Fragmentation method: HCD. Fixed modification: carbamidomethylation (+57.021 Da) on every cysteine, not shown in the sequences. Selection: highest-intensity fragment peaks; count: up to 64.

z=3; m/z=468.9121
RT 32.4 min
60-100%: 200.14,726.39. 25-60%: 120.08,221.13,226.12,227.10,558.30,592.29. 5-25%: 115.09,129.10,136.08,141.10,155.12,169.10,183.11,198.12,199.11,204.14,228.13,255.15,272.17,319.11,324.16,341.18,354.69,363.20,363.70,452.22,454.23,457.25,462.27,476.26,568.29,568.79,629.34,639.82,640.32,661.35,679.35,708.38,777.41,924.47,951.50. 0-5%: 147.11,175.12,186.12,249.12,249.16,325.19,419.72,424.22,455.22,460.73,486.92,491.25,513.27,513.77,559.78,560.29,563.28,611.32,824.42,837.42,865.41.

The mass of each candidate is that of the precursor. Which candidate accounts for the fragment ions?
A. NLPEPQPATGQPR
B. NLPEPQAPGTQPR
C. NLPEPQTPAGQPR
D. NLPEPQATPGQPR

A

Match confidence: 99%
Interpreted peaks: [(175.12, "y1"), (272.17, "y2"), (457.25, "y4"), (558.30, "y5"), (629.34, "y6"), (726.39, "y7"), (363.70, "y7^2"), (951.50, "y9"), (476.26, "y9^2"), (228.13, "b2"), (325.19, "b3"), (454.23, "b4"), (679.35, "b6"), (255.15, "y2-NH3"), (611.32, "y6-H2O"), (708.38, "y7-H2O"), (354.69, "y7-H2O^2"), (837.42, "y8-NH3"), (200.14, "a2"), (141.10, "internal PA-CO"), (169.10, "internal PA"), (198.12, "internal PQ-CO"), (199.11, "internal PE-CO"), (226.12, "internal PQ"), (227.10, "internal PE"), (324.16, "internal PEP"), (452.22, "internal PEPQ"), (455.22, "internal PATGQ")]